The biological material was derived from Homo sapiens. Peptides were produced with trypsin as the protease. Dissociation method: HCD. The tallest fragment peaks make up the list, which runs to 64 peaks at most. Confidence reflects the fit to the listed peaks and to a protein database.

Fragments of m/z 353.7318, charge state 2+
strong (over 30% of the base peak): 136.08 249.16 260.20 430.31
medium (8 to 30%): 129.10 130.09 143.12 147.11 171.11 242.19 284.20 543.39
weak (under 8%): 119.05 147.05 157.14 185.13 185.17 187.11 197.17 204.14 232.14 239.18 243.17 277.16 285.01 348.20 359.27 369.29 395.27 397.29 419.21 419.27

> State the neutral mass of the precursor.
Take the m/z, subtract 1.00728, multiply what remains by 2, and you get 705.449 Da.

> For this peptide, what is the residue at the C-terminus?
K = lysine.

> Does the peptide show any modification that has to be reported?
None to report.

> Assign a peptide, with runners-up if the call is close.
YIAVLK - firm

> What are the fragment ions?
129.10 = y1-H2O, 130.09 = y1-NH3, 136.08 = imm. Y, 143.12 = internal AV-CO, 147.11 = y1, 157.14 = internal IA-CO, 171.11 = internal AV, 185.13 = internal IA, 242.19 = y2-H2O, 243.17 = y2-NH3, 249.16 = a2, 260.20 = y2, 277.16 = b2, 284.20 = internal IAV, 348.20 = b3, 359.27 = y3, 397.29 = internal IAVL, 430.31 = y4, 543.39 = y5